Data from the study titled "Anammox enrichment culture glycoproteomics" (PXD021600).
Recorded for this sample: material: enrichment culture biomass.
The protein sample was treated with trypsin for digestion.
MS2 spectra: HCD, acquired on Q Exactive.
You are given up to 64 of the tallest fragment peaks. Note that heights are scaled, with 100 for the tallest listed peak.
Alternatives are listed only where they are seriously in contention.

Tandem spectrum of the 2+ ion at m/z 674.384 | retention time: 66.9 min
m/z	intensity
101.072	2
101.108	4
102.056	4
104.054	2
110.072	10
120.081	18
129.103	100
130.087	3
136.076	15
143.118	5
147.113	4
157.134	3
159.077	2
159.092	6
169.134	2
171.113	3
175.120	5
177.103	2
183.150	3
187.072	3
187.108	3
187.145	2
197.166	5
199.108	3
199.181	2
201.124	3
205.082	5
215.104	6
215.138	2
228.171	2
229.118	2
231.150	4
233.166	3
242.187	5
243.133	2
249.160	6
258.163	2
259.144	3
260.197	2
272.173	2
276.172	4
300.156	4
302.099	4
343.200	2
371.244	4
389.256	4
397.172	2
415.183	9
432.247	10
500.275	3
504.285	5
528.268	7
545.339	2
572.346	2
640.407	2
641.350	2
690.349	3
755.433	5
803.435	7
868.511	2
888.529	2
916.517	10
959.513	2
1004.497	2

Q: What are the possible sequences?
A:
1. KFLN[Deamidated]GELIKVDA - 0.98

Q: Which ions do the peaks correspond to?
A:
mz,ion
101.108,a1
102.056,E immonium
120.081,F immonium
187.072,y2-H2O
205.082,y2
258.163,b2-H2O
259.144,b2-NH3
276.172,b2
300.156,internal-GEL
302.099,internal-N[Deamidated]GE
343.200,internal-KVD
371.244,b3-H2O
389.256,b3
415.183,internal-LN[Deamidated]GE
432.247,y4
504.285,b4
545.339,y5
572.346,b10^2
640.407,y6-H2O
690.349,b6
803.435,b7
916.517,b8
959.513,y9

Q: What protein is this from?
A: Nitrite oxidoreductase subunit A (narG, Q1PZD8, Kuenenia stuttgartiensis), residues 1137 to 1148.

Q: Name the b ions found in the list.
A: b2, b3, b4, b6, b7, b8 and b10.

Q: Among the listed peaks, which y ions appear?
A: y2, y4, y5 and y9.

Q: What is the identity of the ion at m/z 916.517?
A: The ion at m/z 916.517 is b8, corresponding to the first 8 residues (KFLNGELI), charge 1+.